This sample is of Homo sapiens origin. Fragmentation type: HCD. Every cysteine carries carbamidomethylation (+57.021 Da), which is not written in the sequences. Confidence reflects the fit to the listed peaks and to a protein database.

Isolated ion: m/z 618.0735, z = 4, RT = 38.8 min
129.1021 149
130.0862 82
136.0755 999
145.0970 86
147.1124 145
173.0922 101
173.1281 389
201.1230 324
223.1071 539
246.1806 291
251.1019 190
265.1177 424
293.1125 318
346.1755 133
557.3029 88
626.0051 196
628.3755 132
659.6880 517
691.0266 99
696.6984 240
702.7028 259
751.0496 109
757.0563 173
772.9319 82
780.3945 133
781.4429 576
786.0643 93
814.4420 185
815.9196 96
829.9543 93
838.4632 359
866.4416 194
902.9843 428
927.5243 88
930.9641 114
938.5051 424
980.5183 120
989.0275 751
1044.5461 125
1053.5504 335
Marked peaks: 147.1124 is y1 +K, 246.1806 is y2 +V, 628.3755 is y5 +RPE, 814.4420 is y7 +AD, 927.5243 is y8 +L, 781.4429 is y14^2, 838.4632 is y15^2 +N, 902.9843 is y16^2 +E, 938.5051 is y17^2 +A, 626.0051 is y17^3, 989.0275 is y18^2 +T, 659.6880 is y18^3, 1053.5504 is y19^2 +E, 702.7028 is y19^3, 757.0563 is y20^3 +Y, 786.0643 is y21^3 +S, 201.1230 is b2 +LS, 129.1021 is y1-H2O, 130.0862 is y1-NH3, 772.9319 is y14-NH3^2, 829.9543 is y15-NH3^2, 980.5183 is y18-NH3^2, 1044.5461 is y19-H2O^2, 346.1755 is b3-H2O, 173.1281 is a2, 145.0970 is internal TA-CO, 173.0922 is internal TA, 223.1071 is internal SY-CO, 251.1019 is internal SY, 265.1177 is internal YE-CO, 293.1125 is internal YE, 136.0755 is Y immonium
Putative peptide: LSYETAENPRPVGQLADRPEVK - high, 99%
Molecular formula: C107H173N31O36
Theoretical neutral mass: 2468.2660 Da
Precursor error: -0.4 ppm
Organism: Homo sapiens